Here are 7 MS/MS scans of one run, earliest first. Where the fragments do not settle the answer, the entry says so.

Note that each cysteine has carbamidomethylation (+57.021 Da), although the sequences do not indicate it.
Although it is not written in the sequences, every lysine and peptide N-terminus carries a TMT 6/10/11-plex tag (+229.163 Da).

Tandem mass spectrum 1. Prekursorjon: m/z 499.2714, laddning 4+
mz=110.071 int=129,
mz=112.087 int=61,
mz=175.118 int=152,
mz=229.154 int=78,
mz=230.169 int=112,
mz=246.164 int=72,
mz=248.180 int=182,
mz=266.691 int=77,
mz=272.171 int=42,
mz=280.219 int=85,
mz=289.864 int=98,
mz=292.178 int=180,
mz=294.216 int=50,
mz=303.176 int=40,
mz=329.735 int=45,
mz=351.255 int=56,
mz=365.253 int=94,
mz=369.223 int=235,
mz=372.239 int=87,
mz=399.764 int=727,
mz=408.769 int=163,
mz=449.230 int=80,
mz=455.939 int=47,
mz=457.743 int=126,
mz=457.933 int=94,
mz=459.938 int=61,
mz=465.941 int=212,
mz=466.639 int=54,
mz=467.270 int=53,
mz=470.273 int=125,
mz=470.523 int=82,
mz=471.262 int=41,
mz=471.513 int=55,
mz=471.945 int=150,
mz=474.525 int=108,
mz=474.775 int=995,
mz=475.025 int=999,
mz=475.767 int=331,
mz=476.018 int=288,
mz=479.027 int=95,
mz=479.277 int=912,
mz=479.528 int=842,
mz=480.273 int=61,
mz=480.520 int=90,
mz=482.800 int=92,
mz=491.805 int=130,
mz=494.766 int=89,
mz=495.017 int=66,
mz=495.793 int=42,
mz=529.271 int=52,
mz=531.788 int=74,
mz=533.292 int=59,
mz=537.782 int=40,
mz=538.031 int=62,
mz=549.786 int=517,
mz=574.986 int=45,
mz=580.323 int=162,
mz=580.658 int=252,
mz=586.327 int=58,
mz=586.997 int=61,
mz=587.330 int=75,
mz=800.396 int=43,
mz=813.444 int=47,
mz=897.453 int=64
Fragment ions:
* 475.025 = prec-H3PO4++++ M+1
* 474.775 = prec-H3PO4++++
* 399.764 = b4-H3PO4++
* 549.786 = y9++
* 369.223 = y3
* 175.118 = y1
* 491.805 = b6-H3PO4++
* 457.743 = y7++
* 230.169 = whole tag
* 365.253 = b3++
* 494.766 = prec-H2O++++
* 449.230 = y7-NH3++
* 531.788 = b6-H2O++
* 495.017 = prec-NH3++++
* 897.453 = y7-NH3
* 112.087 = Imm-R-NH3
* 294.216 = b1++
* 329.735 = b2++
* 800.396 = y6-NH3
* 272.171 = y2
Suggested sequence: KAAS(ph)PSPYREPPR (fairly high, 95%)
Chemical formula: C80[13C]8H143N22[15N]2O26P; Monoisotopic mass: 1993.0552 Da; Precursor mass error: +0.6 ppm; Explained intensity: 44%; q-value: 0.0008; Protein's organism: Danio rerio; Neutral mass: 1993.056 Da

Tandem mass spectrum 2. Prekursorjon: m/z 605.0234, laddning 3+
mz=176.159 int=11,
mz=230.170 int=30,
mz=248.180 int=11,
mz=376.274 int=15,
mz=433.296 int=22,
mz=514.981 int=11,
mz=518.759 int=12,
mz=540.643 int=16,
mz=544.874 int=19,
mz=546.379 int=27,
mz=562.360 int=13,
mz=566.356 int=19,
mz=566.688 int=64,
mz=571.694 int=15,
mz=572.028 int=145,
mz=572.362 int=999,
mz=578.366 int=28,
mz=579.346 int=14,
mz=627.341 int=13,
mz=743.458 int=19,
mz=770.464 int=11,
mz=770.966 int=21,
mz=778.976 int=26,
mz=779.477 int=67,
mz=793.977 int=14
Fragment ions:
* 572.362 = prec-H3PO4+++
* 230.170 = whole tag
* 544.874 = y5++
* 376.274 = y1
* 627.341 = b4-H3PO4
Suggested sequence: S(ph)RGDEIIKK (fairly high, 90%)
Chemical formula: C68[13C]12H141N17[15N]3O24P; Monoisotopic mass: 1812.0479 Da; Precursor mass error: +0.3 ppm; Explained intensity: 65%; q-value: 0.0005; Protein's organism: Danio rerio; Neutral mass: 1812.048 Da

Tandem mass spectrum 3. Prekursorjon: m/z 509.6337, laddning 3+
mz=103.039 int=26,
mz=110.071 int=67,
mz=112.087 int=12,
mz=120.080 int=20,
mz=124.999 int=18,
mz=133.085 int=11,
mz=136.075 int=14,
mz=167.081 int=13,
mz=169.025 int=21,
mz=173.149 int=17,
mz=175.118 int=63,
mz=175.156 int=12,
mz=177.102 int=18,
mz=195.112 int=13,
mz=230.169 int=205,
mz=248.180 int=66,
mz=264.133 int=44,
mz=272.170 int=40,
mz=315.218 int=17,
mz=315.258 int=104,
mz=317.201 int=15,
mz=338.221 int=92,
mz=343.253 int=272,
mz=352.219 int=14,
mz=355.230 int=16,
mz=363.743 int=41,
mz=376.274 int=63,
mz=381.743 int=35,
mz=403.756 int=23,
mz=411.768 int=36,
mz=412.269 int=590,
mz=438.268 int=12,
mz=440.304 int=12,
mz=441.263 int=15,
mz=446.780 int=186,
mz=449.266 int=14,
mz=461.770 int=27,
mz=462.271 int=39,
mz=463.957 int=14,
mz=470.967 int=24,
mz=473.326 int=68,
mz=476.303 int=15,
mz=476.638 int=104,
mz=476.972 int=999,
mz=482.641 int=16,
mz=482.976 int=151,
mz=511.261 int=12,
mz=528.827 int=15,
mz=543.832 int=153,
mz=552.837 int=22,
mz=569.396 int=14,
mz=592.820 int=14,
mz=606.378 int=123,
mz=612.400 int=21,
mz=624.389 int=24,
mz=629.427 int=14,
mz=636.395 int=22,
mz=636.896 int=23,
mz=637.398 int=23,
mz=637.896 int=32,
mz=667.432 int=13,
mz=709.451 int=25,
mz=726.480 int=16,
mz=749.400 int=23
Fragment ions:
* 476.972 = prec-H3PO4+++
* 412.269 = y5++
* 343.253 = b1
* 230.169 = whole tag
* 446.780 = y6-H3PO4++
* 543.832 = y8-H3PO4++
* 606.378 = b4-H3PO4
* 315.258 = a1
* 175.118 = y1
* 363.743 = y4++
* 709.451 = y4-NH3
* 403.756 = y5-NH3++
* 612.400 = y3-NH3
* 315.218 = y3++
* 726.480 = y4
* 355.230 = y4-NH3++
* 592.820 = y8++
* 629.427 = y3
* 195.112 = int. PP
* 440.304 = b2
* 112.087 = Imm-R-NH3
Suggested sequence: IPPS(ph)PPPKR (high, 99%)
Chemical formula: C62[13C]8H118N15[15N]2O18P; Monoisotopic mass: 1525.8787 Da; Precursor mass error: +0.3 ppm; Explained intensity: 68%; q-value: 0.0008; Protein's organism: Danio rerio; Neutral mass: 1525.879 Da

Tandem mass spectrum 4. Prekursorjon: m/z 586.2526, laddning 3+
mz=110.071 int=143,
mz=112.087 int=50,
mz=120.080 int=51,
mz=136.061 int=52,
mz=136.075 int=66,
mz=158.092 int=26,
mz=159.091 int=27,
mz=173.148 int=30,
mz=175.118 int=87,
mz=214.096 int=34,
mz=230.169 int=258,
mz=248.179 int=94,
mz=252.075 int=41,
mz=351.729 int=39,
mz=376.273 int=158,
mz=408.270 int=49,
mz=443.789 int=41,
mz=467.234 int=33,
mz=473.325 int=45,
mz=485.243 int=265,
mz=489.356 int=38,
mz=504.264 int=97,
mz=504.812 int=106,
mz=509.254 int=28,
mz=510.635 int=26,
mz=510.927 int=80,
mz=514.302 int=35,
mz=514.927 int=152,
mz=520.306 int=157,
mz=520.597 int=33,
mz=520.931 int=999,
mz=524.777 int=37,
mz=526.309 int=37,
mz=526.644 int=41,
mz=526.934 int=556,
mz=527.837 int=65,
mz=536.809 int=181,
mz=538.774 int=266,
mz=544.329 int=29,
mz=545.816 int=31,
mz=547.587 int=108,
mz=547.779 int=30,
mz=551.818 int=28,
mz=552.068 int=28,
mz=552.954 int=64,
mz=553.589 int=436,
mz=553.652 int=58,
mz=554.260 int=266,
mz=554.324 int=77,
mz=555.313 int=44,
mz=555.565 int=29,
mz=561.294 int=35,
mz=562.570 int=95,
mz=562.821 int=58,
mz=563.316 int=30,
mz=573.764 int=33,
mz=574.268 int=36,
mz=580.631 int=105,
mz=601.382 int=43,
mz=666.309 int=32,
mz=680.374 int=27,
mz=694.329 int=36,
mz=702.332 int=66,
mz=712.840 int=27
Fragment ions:
* 553.589 = prec-H3PO4+++
* 538.774 = b7-H3PO4++
* 485.243 = y5-H3PO4
* 230.169 = whole tag
* 504.264 = b6++
* 175.118 = y1
* 120.080 = Imm-F
* 112.087 = Imm-R-NH3
* 563.316 = b2
* 159.091 = Imm-W
* 158.092 = y1-NH3
Suggested sequence: WFSSNRS(ph)PS(ph)GSR (low, 45%); WFSSNRS(ph)PSGS(ph)R (low, 40%); none of these (very low, 15%)
Same sequence; the site is what is uncertain.
Protein's organism: Danio rerio; Neutral mass: 1755.736 Da

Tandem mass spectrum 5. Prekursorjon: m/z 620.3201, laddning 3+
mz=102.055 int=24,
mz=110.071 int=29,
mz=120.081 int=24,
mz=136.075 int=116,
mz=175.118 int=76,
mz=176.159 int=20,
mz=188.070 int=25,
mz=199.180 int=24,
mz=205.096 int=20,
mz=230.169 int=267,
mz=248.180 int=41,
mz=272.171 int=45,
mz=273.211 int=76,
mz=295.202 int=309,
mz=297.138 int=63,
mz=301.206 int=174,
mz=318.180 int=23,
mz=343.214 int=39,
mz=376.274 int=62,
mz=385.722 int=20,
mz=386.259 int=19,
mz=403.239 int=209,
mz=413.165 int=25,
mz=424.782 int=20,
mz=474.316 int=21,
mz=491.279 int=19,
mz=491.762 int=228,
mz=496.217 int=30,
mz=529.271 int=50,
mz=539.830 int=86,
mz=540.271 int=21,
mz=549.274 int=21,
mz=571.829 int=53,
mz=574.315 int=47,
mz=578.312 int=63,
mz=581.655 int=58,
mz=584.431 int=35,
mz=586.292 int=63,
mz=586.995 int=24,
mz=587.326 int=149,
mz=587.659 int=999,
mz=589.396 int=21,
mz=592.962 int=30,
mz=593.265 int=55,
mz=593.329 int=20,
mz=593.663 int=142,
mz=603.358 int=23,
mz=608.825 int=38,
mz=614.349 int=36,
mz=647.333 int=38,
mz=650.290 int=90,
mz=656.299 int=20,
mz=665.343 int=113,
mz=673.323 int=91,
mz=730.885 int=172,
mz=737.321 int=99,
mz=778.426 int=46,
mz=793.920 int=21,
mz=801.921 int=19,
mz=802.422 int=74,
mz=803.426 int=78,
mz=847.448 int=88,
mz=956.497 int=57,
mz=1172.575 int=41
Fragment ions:
* 587.659 = prec-H3PO4+++
* 295.202 = y3++
* 230.169 = whole tag
* 403.239 = y5++
* 301.206 = b1
* 730.885 = y12-H3PO4++
* 273.211 = a1
* 175.118 = y1
* 956.497 = b8-H3PO4
* 574.315 = y9++
* 1172.575 = b10-H3PO4
* 608.825 = y10-H3PO4++
* 614.349 = b4-H3PO4
* 120.081 = Imm-F
* 589.396 = y3
Suggested sequence: APFS(ph)VGADTDGKR (high, 99%)
Chemical formula: C72[13C]8H130N19[15N]2O27P; Monoisotopic mass: 1857.9392 Da; Precursor mass error: -0.4 ppm; Explained intensity: 50%; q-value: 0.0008; Protein's organism: Danio rerio; Neutral mass: 1857.938 Da

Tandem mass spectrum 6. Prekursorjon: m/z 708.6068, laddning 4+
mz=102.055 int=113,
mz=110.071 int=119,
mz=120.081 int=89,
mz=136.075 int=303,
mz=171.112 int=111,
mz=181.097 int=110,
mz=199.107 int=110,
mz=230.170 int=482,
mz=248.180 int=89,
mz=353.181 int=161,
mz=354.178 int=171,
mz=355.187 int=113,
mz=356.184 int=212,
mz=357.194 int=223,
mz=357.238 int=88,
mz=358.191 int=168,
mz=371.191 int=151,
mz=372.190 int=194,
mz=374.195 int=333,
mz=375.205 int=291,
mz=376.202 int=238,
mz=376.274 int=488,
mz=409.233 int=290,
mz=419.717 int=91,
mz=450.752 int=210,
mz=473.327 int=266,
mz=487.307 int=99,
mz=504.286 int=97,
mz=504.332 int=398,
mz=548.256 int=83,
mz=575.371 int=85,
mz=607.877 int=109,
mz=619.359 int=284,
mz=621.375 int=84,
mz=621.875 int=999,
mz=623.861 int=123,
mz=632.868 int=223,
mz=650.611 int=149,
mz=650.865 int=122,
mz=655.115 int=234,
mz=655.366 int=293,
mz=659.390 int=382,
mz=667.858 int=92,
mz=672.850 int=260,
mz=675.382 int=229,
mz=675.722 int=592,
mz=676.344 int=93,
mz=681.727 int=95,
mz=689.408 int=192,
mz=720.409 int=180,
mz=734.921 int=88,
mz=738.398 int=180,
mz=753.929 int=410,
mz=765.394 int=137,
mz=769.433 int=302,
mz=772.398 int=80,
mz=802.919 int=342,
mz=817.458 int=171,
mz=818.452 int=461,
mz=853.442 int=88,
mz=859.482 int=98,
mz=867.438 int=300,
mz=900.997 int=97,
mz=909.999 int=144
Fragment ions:
* 621.875 = b7++
* 376.274 = y1
* 230.170 = whole tag
* 504.332 = y2
* 769.433 = b10-H3PO4++
* 409.233 = y5++
* 619.359 = y3
* 450.752 = y6-H3PO4++
* 720.409 = y4
* 817.458 = y5
* 102.055 = Imm-E
* 487.307 = y2-NH3
* 734.921 = b9++
* 772.398 = b5
Suggested sequence: LDAENIKPES(ph)PTT(ph)PTDQK (fairly high, 95%)
Chemical formula: C108[13C]12H200N25[15N]3O45P2; Monoisotopic mass: 2830.4011 Da; Precursor mass error: -1.1 ppm; Explained intensity: 31%; Protein's organism: Danio rerio; Neutral mass: 2830.398 Da

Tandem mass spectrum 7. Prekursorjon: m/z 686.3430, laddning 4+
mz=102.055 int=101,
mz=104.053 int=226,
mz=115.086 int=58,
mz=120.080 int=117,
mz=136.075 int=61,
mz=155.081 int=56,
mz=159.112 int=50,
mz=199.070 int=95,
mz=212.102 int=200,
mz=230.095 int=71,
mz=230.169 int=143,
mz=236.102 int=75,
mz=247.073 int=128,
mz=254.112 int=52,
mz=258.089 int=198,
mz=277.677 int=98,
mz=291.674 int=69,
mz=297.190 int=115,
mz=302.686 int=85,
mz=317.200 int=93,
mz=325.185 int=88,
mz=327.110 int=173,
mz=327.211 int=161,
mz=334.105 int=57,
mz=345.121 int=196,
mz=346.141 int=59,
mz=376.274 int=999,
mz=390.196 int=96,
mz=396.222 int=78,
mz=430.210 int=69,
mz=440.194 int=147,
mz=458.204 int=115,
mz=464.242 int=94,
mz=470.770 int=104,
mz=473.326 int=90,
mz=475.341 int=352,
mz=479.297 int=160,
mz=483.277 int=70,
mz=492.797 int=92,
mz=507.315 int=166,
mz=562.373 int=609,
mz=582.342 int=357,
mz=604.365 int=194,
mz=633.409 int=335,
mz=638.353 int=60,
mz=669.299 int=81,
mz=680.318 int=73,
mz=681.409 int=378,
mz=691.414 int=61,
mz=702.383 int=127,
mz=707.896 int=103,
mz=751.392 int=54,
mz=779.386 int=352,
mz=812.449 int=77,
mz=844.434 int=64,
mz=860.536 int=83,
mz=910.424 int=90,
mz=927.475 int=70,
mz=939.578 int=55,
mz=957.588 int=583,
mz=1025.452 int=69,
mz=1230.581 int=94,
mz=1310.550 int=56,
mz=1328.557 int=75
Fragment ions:
* 376.274 = y1
* 562.373 = y3
* 957.588 = y8
* 681.409 = b5-H3PO4
* 582.342 = b4-H3PO4
* 779.386 = b5
* 475.341 = y2
* 633.409 = y4
* 104.053 = Imm-M
* 212.102 = int. PGG
* 258.089 = int. PC
* 345.121 = int. PCS
* 327.110 = int. PCS-H2O
* 479.297 = y8++
* 230.169 = whole tag
* 247.073 = int. MD
* 458.204 = int. PCSL
* 707.896 = y12++
* 102.055 = Imm-E
* 1230.581 = b10-H3PO4
* 317.200 = b1
* 910.424 = b6
* 325.185 = int. LPGG
* 860.536 = y7
* 396.222 = int. PGGLA
* 812.449 = b6-H3PO4
* 1328.557 = b10
* 680.318 = b4
* 230.095 = int. PC-CO
* 927.475 = b7-H3PO4
* 483.277 = b3-H3PO4
* 1025.452 = b7
* 346.141 = int. VMD
* 334.105 = int. MDS
* 155.081 = int. PG
* 1310.550 = b10-H2O
* 939.578 = y8-H2O
* 751.392 = a5
Suggested sequence: SPS(ph)VVMDSSEPCSLPGGLASVK (fairly high, 90%); S(ph)PSVVMDSSEPCSLPGGLASVK (very low, 5%)
Same sequence; the site is what is uncertain.
Chemical formula: C108[13C]8H195N26[15N]2O41PS2; Monoisotopic mass: 2741.3423 Da; Precursor mass error: +0.2 ppm; Explained intensity: 74%; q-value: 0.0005; Protein's organism: Danio rerio; Neutral mass: 2741.343 Da

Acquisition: Sample organism: Danio rerio. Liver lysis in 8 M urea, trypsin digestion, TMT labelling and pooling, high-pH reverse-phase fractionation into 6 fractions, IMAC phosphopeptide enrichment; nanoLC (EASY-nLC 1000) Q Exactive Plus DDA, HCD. Sample conditions: material: liver; extract: IMAC phosphopeptide enrichment; tmt mix: wild type and elovl6 knockout livers. Protease: trypsin. Spectra from Q Exactive Plus, fragmentation method HCD.